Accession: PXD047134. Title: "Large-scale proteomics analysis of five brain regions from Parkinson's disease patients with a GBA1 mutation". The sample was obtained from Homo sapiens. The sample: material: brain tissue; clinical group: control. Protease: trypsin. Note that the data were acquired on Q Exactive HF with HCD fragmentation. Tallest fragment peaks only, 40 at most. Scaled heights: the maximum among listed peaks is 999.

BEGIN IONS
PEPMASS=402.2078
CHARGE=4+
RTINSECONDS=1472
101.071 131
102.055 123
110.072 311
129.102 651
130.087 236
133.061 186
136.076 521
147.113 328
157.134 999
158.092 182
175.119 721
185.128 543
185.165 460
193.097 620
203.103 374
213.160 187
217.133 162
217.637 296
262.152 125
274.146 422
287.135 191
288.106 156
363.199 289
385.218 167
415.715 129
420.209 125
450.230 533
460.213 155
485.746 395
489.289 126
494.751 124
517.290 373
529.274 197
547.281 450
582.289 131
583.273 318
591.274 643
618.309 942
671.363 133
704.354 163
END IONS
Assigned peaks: y1 at 175.119, y2 at 262.152, y3 at 363.199, y4 at 450.230, y5 at 547.281, y5++ at 274.146, b2 at 185.128, b8++ at 415.715, b10++ at 494.751, y1-NH3 at 158.092, y5-H2O at 529.274, b10-H2O++ at 485.746, a2 at 157.134, Q immonium at 101.071, H immonium at 110.072
Call: LAVHHQGSASAPSTSR - 99%
Molecular formula: C66H108N24O23; Calculated monoisotopic mass: 1604.8019 Da; Intensity explained: 42%; Backbone bonds with an ion: 8 of 15; Order not shown by the fragments: L1-A2, V3-S8, A9-S10